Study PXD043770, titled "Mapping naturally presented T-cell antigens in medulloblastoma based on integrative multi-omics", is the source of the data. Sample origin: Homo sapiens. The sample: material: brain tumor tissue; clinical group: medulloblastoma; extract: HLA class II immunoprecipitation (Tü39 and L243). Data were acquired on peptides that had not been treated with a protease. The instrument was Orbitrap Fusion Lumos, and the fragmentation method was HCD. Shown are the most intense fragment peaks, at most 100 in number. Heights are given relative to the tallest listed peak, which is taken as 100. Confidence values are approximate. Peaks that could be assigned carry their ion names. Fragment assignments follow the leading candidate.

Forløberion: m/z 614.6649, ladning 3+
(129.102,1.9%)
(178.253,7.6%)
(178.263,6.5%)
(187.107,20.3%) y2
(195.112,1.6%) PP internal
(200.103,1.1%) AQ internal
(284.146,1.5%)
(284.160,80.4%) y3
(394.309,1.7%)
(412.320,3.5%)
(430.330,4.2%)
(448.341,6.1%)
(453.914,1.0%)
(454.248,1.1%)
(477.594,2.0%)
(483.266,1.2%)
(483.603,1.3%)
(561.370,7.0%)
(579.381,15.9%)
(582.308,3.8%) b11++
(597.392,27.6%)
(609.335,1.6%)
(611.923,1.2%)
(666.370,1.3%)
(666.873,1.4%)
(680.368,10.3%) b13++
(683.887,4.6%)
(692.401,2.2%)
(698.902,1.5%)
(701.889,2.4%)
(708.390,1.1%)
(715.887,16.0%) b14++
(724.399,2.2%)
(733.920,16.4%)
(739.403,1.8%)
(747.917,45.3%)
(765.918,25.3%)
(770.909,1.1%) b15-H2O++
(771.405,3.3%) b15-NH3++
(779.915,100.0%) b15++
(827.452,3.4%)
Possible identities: {"APQM(+15.99)RAAPRPAPVAQPPA": "high, 90%"}
Modified residues: oxidation on M4 | Backbone bonds with an ion: 5 of 17 | Observed mass: 1840.973 Da | Residues whose order the peaks leave open: A1-A11, P12-V13, P17-A18